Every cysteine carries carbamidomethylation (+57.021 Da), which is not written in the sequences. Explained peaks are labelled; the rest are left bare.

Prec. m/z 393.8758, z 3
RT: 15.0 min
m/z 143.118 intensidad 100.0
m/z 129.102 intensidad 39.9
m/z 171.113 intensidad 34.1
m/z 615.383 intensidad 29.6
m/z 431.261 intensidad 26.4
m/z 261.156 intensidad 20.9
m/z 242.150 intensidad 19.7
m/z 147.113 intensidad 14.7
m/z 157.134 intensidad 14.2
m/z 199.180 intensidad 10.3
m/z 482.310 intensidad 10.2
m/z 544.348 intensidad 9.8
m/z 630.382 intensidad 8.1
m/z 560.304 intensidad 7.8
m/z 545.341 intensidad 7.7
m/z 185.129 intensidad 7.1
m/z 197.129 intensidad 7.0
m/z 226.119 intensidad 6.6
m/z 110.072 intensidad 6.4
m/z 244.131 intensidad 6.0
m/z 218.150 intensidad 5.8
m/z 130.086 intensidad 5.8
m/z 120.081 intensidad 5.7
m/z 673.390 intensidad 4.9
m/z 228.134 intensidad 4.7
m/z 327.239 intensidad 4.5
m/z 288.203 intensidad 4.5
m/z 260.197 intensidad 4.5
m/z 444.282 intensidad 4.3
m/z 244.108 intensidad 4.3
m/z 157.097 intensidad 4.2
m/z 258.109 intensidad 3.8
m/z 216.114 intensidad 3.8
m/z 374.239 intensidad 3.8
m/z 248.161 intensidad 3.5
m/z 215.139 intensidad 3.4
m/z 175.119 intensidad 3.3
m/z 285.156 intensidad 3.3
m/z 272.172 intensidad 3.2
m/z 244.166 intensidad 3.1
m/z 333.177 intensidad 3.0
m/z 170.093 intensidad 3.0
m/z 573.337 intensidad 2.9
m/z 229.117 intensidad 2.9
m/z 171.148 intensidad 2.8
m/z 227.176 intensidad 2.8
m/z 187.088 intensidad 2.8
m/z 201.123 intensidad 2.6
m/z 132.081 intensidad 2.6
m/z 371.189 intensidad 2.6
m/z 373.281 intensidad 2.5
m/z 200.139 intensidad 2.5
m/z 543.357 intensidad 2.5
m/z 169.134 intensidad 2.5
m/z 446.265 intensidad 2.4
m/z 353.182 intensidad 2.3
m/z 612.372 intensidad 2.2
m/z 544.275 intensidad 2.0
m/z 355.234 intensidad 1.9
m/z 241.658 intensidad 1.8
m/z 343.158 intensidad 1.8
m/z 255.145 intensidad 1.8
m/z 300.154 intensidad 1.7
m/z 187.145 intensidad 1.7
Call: unknown

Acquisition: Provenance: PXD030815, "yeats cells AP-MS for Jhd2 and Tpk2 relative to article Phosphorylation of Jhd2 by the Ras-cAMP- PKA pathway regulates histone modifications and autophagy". In terms of species, the sample is from Saccharomyces cerevisiae. Proteins were digested with trypsin. The spectra come from Q Exactive HF, and fragmentation was by HCD.